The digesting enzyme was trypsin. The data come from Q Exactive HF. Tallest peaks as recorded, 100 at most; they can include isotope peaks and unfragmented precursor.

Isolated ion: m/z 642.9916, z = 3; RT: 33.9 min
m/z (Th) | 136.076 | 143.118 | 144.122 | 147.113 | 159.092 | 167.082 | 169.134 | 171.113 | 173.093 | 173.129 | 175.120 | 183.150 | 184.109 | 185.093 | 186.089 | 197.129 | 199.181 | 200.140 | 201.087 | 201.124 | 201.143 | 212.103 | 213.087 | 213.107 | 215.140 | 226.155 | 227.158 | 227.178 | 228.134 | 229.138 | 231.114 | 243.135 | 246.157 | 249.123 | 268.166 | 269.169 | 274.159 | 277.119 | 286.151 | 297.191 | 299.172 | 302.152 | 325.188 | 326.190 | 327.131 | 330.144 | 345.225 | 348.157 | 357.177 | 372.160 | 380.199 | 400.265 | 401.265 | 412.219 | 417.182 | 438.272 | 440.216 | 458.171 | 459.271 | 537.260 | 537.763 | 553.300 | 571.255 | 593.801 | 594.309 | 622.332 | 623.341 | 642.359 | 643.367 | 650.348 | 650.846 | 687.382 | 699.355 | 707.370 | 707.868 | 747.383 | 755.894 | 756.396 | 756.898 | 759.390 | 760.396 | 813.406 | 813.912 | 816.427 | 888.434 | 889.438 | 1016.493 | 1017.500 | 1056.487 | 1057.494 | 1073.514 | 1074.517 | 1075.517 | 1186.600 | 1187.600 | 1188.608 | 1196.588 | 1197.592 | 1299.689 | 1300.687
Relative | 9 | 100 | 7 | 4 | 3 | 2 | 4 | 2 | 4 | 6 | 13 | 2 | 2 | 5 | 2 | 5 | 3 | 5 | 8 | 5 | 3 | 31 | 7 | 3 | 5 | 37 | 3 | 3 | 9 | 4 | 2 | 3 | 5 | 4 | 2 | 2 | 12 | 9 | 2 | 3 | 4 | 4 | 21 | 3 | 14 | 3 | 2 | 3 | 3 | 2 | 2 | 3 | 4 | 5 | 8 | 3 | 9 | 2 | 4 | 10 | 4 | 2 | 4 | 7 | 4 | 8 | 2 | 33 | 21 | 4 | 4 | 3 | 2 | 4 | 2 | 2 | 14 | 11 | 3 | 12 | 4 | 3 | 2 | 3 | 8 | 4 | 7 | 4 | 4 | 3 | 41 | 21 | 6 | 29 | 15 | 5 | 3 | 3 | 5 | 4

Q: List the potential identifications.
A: (+57.02)-IMDPNIIGQEHYNVAR [highly likely, 90%]

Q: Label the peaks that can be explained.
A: 175.120 (y_1); 246.157 (y_2); 345.225 (y_3); 459.271 (y_4); 622.332 (y_5); 759.390 (y_6); 380.199 (y_6^2+); 888.434 (y_7); 1016.493 (y_8); 1073.514 (y_9); 537.260 (y_9^2+); 1186.600 (y_10); 593.801 (y_10^2+); 1299.689 (y_11); 650.348 (y_11^2+); 707.370 (y_12^2+); 755.894 (y_13^2+); 813.406 (y_14^2+); 171.113 (b_1); 302.152 (b_2); 417.182 (b_3); 1056.487 (y_9-NH3); 747.383 (y_13-NH3^2+); 143.118 (a_1); 274.159 (a_2); 184.109 (internal PN-CO); 185.093 (internal DP-CO); 186.089 (internal GQ); 199.181 (internal II-CO); 200.140 (internal NI-CO); 212.103 (internal PN); 213.087 (internal DP); 227.178 (internal II); 228.134 (internal NI); 299.172 (internal IGQ); 325.188 (internal PNI); 327.131 (internal DPN); 438.272 (internal PNII); 440.216 (internal DPNI); 458.171 (internal MDPN); 136.076 (imm. Y); 144.122 (a_1 M+1); 213.107 (internal PN M+1); 326.190 (internal PNI M+1); 537.763 (y_9^2+ M+1); 650.846 (y_11^2+ M+1); 707.868 (y_12^2+ M+1); 756.396 (y_13^2+ M+1); 756.898 (y_13^2+ M+2); 760.396 (y_6 M+1); 813.912 (y_14^2+ M+1); 889.438 (y_7 M+1); 1017.500 (y_8 M+1); 1057.494 (y_9-NH3 M+1); 1074.517 (y_9 M+1); 1075.517 (y_9 M+2); 1187.600 (y_10 M+1); 1188.608 (y_10 M+2); 1300.687 (y_11 M+1)

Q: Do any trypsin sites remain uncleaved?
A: Count: 0.

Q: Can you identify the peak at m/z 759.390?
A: The ion observed at m/z 759.390 is y_6. It represents the last 6 residues (HYNVAR), charge 1+.

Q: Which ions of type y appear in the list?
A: y1, y2, y3, y4, y5, y6, y7, y8, y9, y10, y11, y12, y13 and y14.

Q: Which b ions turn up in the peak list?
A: b1, b2 and b3.